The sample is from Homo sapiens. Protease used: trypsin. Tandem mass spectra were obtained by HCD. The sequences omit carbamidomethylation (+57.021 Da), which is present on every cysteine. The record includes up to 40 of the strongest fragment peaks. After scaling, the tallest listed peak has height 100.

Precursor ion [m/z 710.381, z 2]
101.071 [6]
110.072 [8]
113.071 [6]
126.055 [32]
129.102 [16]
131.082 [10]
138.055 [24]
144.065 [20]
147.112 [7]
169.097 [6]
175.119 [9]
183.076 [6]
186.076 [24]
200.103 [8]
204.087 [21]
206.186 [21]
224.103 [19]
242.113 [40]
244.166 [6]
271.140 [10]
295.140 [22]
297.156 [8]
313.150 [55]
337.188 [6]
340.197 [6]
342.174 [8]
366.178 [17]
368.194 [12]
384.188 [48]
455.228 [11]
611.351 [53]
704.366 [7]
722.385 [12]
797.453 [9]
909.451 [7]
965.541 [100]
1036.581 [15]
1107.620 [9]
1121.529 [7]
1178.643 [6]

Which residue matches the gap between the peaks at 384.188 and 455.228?
The separation is 71.040, consistent with alanine (A) at residue mass 71.037.

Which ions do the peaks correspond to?
147.112 y(1) +K; 244.166 y(2) +P; 611.351 y(6); 797.453 y(8) +SV; 965.541 y(10) +PA; 1036.581 y(11) +A; 1107.620 y(12) +A; 1178.643 y(13) +A; 242.113 b(2) +[+42.0106]-AQ; 313.150 b(3) +A; 384.188 b(4) +A; 455.228 b(5) +A; 129.102 y(1)-H2O; 224.103 b(2)-H2O; 295.140 b(3)-H2O; 366.178 b(4)-H2O; 169.097 int AP; 200.103 int QA; 271.140 int QAA; 297.156 int PAQ; 342.174 int QAAA; 368.194 int PAQA; 101.071 imm(Q)

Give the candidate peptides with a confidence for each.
{"[+42.0106]-AQAAAPASVPAQAPK": "very strong"}